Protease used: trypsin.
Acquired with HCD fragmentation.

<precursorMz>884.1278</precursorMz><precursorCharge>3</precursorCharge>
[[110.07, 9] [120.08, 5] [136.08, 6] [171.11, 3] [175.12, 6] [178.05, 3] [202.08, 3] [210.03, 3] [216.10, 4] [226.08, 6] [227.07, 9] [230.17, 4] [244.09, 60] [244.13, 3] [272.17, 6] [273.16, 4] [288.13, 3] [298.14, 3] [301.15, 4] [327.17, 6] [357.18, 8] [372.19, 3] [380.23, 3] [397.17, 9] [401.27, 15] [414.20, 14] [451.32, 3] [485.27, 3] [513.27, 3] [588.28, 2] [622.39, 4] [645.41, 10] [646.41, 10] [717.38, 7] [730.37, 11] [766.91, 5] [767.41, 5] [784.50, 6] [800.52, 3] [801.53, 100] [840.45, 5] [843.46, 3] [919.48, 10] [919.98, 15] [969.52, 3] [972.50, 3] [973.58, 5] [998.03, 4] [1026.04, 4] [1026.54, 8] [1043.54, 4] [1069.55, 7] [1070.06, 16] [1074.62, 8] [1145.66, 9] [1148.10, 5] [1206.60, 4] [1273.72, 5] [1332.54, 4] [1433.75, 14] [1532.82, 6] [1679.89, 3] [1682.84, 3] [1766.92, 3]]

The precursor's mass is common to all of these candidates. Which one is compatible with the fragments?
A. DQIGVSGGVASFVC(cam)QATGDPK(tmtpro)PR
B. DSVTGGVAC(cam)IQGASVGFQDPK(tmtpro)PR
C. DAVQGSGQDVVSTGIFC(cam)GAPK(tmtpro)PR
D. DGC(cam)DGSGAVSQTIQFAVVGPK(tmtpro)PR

DQIGVSGGVASFVC(cam)QATGDPK(tmtpro)PR (A).

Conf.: near certain, 99%
Fragment assignments:
175.12 y1
272.17 y2
801.53 y4
401.27 y4(2+)
973.58 y6
1074.62 y7
1145.66 y8
1273.72 y9
1433.75 y10
717.38 y10(2+)
1532.82 y11
766.91 y11(2+)
1679.89 y12
840.45 y12(2+)
1766.92 y13
919.48 y14(2+)
1026.04 y17(2+)
1069.55 y18(2+)
244.09 b2
357.18 b3
414.20 b4
513.27 b5
784.50 y4-NH3
226.08 b2-H2O
227.07 b2-NH3
397.17 b4-NH3
216.10 a2
485.27 a5
171.11 int(IG)
202.08 int(SGG)
244.13 int(GVS)
301.15 int(QAT)
120.08 F immonium
767.41 y11(2+) iso1
919.98 y14(2+) iso1
1026.54 y17(2+) iso1
1070.06 y18(2+) iso1